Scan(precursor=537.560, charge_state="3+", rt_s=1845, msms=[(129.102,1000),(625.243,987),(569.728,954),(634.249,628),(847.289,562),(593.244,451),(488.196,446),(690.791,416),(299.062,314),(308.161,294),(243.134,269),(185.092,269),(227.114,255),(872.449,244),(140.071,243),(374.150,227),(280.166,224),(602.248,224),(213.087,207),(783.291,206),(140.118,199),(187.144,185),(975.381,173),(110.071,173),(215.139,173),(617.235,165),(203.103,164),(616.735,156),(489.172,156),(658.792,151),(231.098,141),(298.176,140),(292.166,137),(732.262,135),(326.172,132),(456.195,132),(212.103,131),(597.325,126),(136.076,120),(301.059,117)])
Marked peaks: 227.114 [y2+ +HA]; 374.150 [y3+ +M[Oxidation]]; 489.172 [y4+ +D]; 617.235 [y5+ +Q]; 732.262 [y6+ +D]; 847.289 [y7+ +D]; 975.381 [y8+ +K]; 488.196 [y8++]; 569.728 [y9++ +Y]; 634.249 [y10++ +E]; 690.791 [y11++ +I]; 231.098 [b2+ +ET]; 783.291 [y7-CH4SO+]; 456.195 [y8-CH4SO++]; 602.248 [y10-CH4SO++]; 625.243 [y10-H2O++]; 658.792 [y11-CH4SO++]; 213.087 [b2-H2O+]; 326.172 [b3-H2O+]; 203.103 [a2+]; 187.144 [internal-TI-CO]; 215.139 [internal-TI]; 243.134 [internal-IE]; 292.166 [internal-YK]; 110.071 [imm. H]; 136.076 [imm. Y]
Possible sequences: {"ETIEYKDDQDM[Oxidation]HA": "secure"}
PTMs: oxidation on M11
Calculated monoisotopic mass: 1609.6566 Da
Bond coverage: 10 of 12
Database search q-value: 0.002
Protein match: Cordon-bleu protein-like 1 (COBLL1, Q53SF7)
Protein positions: 751-763
Species: Homo sapiens

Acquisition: This sample is of Homo sapiens origin. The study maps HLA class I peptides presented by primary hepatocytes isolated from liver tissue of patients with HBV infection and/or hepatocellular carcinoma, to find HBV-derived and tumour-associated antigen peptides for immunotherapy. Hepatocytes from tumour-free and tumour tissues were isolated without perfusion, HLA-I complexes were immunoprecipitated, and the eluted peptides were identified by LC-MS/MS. Recorded for this sample: extract: HLA-I bound peptides (immunoprecipitation). Digestion protocol: none (no protease). Spectra from Orbitrap Fusion Lumos, fragmentation method HCD.